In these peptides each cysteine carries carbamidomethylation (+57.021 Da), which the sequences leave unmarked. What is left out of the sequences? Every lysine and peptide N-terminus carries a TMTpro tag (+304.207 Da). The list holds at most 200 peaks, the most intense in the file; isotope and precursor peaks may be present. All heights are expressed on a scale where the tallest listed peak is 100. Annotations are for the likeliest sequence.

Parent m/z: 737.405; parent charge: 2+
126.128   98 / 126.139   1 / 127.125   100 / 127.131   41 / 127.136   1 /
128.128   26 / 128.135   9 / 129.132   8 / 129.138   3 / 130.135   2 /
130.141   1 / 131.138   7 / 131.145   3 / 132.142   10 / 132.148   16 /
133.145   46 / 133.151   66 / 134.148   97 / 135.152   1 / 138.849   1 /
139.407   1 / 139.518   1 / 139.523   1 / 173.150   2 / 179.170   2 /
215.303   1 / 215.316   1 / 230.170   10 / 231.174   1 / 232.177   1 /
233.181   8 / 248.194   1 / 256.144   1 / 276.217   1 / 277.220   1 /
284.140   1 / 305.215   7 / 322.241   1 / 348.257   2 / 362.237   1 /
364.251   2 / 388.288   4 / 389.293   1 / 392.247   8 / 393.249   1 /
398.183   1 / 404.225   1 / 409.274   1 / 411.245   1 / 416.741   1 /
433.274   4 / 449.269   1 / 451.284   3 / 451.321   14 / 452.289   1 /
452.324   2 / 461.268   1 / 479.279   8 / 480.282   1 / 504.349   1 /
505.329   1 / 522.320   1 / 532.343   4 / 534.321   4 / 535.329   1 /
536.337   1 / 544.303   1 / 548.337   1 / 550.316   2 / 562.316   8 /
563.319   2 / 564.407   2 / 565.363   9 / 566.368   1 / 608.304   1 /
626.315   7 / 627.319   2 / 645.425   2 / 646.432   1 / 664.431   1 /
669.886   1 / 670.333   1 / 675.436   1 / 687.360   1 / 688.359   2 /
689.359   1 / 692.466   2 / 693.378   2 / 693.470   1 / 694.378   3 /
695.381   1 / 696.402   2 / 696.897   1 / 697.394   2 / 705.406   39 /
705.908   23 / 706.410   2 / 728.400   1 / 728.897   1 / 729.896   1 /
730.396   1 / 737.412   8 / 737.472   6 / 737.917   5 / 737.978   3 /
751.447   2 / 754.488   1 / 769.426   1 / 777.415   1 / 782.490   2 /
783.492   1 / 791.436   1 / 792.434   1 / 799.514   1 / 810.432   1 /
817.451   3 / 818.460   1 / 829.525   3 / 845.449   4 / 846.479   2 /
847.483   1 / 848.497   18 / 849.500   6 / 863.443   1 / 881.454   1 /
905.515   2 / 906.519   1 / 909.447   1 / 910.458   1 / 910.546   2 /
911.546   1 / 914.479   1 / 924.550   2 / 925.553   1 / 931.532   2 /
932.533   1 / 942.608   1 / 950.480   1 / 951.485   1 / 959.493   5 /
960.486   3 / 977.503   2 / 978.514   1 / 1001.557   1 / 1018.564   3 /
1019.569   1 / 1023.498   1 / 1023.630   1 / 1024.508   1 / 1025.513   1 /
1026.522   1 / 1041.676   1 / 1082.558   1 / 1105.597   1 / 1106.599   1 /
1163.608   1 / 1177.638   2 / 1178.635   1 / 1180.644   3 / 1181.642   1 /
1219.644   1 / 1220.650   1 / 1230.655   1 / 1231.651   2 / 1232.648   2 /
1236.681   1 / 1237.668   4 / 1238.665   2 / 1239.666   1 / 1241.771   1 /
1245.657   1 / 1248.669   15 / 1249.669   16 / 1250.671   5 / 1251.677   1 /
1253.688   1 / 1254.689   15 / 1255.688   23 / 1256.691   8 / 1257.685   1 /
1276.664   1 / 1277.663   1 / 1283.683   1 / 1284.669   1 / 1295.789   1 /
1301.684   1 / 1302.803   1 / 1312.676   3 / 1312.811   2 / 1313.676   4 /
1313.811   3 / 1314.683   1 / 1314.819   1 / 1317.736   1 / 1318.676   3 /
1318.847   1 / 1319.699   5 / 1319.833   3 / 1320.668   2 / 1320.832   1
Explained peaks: 126.128 is reporter ion | 127.125 is reporter ion | 127.131 is reporter ion | 127.136 is reporter ion | 128.128 is reporter ion | 128.135 is reporter ion | 129.132 is reporter ion | 129.138 is reporter ion | 130.135 is reporter ion | 130.141 is reporter ion | 131.138 is reporter ion | 131.145 is reporter ion | 132.142 is reporter ion | 132.148 is reporter ion | 133.145 is reporter ion | 133.151 is reporter ion | 134.148 is reporter ion | 135.152 is reporter ion | 305.215 is intact tag | 364.251 is a1 | 392.247 is b1 | 393.249 is b1 13C | 398.183 is int(PWN) | 451.284 is a2 | 451.321 is y1 | 452.289 is a2 13C | 452.324 is y1 13C | 461.268 is b2-H2O | 479.279 is b2 | 480.282 is b2 13C | 548.337 is y2-NH3 | 562.316 is b3-CH4SO | 563.319 is b3-CH4SO 13C | 565.363 is y2 | 566.368 is y2 13C | 608.304 is b3-H2O | 626.315 is b3 | 627.319 is b3 13C | 705.406 is precursor-CH4SO²⁺ | 705.908 is precursor-CH4SO²⁺ 13C | 706.410 is precursor-CH4SO²⁺ 13C2 | 728.400 is precursor-H2O²⁺ | 728.897 is precursor-H2O²⁺ 13C | 751.447 is y3 | 845.449 is b5-CH4SO | 848.497 is y4 | 849.500 is y4 13C | 881.454 is a5 | 909.447 is b5 | 910.458 is b5 13C | 931.532 is y5-CH4SO | 932.533 is y5-CH4SO 13C | 959.493 is b6-CH4SO | 1018.564 is y6-CH4SO | 1019.569 is y6-CH4SO 13C | 1023.498 is b6 | 1024.508 is b6 13C | 1025.513 is b6 13C2 | 1082.558 is y6
Sequences that fit:
1) SSM(ox)PWNK: secure, 99%
Elemental formula: C53[13C]14H106N12[15N]4O18S
Bonds covered: 6 of 6
Species: Homo sapiens
Residues the ladder does not order: none

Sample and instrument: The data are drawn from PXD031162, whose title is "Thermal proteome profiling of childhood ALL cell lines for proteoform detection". Source species: Homo sapiens. Sample conditions: material: cells; health: childhood B cell precursor acute lymphoblastic leukemia; extract: soluble protein after heat treatment; fraction: 57. Protease used: trypsin. Note that the data were acquired on Q Exactive HF with HCD fragmentation.